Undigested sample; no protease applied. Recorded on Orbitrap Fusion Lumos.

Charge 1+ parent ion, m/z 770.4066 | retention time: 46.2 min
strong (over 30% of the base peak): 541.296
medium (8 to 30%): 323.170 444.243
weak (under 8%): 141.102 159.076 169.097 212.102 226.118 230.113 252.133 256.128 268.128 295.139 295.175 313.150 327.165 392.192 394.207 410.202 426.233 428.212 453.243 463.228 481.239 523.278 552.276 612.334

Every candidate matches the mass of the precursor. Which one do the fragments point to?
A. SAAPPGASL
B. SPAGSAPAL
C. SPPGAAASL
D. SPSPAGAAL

SAAPPGASL, choice A. b and y ion matches: 8 for A, 2 for B, 3 for C and 0 for D.

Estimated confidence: firm
Assigned peaks:
  141.102 AP-CO internal
  159.076 b2
  169.097 AP internal
  226.118 PGA internal
  230.113 b3
  252.133 PPG internal
  313.150 PGAS internal
  323.170 APPG internal
  327.165 b4
  410.202 PPGAS internal
  426.233 y5-H2O
  444.243 y5
  453.243 a6
  463.228 b6-H2O
  481.239 b6
  541.296 y6
  552.276 b7
  612.334 y7